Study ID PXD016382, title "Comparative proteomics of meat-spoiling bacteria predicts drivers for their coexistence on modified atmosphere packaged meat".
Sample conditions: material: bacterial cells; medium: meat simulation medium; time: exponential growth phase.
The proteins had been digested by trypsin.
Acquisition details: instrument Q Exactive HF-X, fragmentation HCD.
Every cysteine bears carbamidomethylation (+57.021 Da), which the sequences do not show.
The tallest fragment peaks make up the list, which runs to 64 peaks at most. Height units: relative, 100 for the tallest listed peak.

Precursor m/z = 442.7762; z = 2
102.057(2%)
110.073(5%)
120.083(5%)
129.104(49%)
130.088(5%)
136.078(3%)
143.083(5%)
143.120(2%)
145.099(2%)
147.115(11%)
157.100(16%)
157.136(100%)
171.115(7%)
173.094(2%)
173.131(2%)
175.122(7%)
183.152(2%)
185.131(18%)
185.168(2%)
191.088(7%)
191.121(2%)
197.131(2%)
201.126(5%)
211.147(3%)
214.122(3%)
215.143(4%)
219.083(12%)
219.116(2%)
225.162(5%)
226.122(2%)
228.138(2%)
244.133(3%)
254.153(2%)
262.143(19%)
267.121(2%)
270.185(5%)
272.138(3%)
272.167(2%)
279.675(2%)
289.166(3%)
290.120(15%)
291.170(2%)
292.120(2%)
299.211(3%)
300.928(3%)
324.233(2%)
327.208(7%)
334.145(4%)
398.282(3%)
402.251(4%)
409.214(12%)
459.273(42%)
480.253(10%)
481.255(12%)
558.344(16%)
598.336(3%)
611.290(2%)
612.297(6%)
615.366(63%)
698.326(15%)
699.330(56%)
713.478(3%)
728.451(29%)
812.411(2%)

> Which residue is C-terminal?
Arginine (R)

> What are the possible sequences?
- GVLGVGINR	0.99

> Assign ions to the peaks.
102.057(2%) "n/a"
110.073(5%) "n/a"
120.083(5%) "n/a"
129.104(49%) "a2"
130.088(5%) "n/a"
136.078(3%) "n/a"
143.083(5%) "n/a"
143.120(2%) "n/a"
145.099(2%) "n/a"
147.115(11%) "n/a"
157.100(16%) "b2"
157.136(100%) "n/a"
171.115(7%) "n/a"
173.094(2%) "n/a"
173.131(2%) "n/a"
175.122(7%) "y1"
183.152(2%) "n/a"
185.131(18%) "n/a"
185.168(2%) "n/a"
191.088(7%) "n/a"
191.121(2%) "n/a"
197.131(2%) "n/a"
201.126(5%) "n/a"
211.147(3%) "n/a"
214.122(3%) "int GVG"
215.143(4%) "n/a"
219.083(12%) "n/a"
219.116(2%) "n/a"
225.162(5%) "n/a"
226.122(2%) "n/a"
228.138(2%) "n/a"
244.133(3%) "n/a"
254.153(2%) "n/a"
262.143(19%) "n/a"
267.121(2%) "n/a"
270.185(5%) "b3"
272.138(3%) "y2-NH3"
272.167(2%) "n/a"
279.675(2%) "y5²⁺"
289.166(3%) "y2"
290.120(15%) "n/a"
291.170(2%) "n/a"
292.120(2%) "n/a"
299.211(3%) "a4"
300.928(3%) "n/a"
324.233(2%) "n/a"
327.208(7%) "b4"
334.145(4%) "n/a"
398.282(3%) "n/a"
402.251(4%) "y3"
409.214(12%) "n/a"
459.273(42%) "y4"
480.253(10%) "n/a"
481.255(12%) "n/a"
558.344(16%) "y5"
598.336(3%) "y6-NH3"
611.290(2%) "n/a"
612.297(6%) "n/a"
615.366(63%) "y6"
698.326(15%) "n/a"
699.330(56%) "n/a"
713.478(3%) "n/a"
728.451(29%) "y7"
812.411(2%) "n/a"
Another precursor seems to contribute: AISMAFDK [z=2] - 147.115 (y1) | 185.131 (b2) | 262.143 (y2) | 409.214 (y3) | 480.253 (y4) | 611.290 (y5) | 698.326 (y6)